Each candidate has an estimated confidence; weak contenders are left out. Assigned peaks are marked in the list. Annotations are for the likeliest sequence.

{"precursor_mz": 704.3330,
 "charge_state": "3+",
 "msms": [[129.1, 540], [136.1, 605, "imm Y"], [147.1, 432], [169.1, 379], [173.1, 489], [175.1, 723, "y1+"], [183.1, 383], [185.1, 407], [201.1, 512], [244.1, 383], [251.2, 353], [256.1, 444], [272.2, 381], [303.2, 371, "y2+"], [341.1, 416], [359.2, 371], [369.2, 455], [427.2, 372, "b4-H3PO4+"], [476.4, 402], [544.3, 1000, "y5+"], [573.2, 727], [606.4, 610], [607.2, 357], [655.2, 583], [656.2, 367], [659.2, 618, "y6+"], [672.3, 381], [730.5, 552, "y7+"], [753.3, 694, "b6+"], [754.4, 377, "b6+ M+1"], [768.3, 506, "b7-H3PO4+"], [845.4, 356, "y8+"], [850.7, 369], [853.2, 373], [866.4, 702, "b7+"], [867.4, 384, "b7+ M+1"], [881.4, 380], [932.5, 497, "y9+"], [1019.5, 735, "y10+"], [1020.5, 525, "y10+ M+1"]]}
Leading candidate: HYGS(ph)VELLISSDADGAIQR
Confidence in the match: high
Modified residues: phosphorylation on S4
Chemical formula: C87H140N25O34P
Calculated mass: 2109.9732 Da
Cleavages seen: 10 of 18
Protein: GTPase-activating Rap/Ran-GAP domain-like protein 3 (Garnl3, Q3V0G7)
Position in protein: 65-83
Organism: Mus musculus
Precursor neutral mass: 2109.977 Da
Residues whose order the peaks leave open: H1-E6, G15-I17

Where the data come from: Sampled organism(s): Mus musculus. The mass spectrometer was Orbitrap Fusion Lumos. Fragments were measured at unit resolution, so match them within 0.5 m/z.